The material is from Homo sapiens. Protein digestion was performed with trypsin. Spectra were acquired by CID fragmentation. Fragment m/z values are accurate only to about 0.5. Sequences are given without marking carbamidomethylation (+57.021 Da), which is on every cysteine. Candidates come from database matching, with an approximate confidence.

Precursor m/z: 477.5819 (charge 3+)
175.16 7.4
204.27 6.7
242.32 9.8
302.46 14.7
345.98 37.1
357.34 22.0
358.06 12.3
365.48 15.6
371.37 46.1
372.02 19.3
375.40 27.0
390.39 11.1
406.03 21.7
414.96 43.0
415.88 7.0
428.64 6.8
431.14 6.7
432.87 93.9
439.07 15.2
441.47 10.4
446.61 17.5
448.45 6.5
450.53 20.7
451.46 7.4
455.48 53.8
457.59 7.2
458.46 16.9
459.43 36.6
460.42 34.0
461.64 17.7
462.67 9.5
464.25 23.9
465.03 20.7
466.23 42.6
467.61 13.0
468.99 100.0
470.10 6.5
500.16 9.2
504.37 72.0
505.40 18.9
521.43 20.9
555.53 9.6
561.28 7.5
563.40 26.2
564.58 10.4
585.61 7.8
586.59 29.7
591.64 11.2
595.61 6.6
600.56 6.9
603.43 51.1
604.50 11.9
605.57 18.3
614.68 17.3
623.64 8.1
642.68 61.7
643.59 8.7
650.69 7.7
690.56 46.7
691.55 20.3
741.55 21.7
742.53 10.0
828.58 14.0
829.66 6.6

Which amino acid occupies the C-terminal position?
K, lysine.

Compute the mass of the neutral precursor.
1429.724 Da, from (m/z − 1.00728) × 3.

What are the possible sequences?
NIVHNYSE[Methyl]AEIK
Reliability: good, 85%
Other candidates: none

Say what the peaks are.
242.32  y2-H2O
302.46  y5^2+
345.98  y6^2+
371.37  b6^2+
406.03  b7-H2O^2+
414.96  b7^2+
464.25  b4
561.28  b5-NH3
586.59  b10^2+
603.43  y5
604.50  y5 13C
690.56  y6
691.55  y6 13C
741.55  b6
742.53  b6 13C
828.58  b7
829.66  b7 13C

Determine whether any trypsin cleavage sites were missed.
Zero.

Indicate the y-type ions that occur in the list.
y5 and y6.

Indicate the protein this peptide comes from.
Epsin-1 (EPN1, Q9Y6I3), residues 12 to 23 (not unique: other genes encoding it, 1).

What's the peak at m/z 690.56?
That's y6 at m/z 690.56, in other words the last 6 residues (SEAEIK), charge 1+.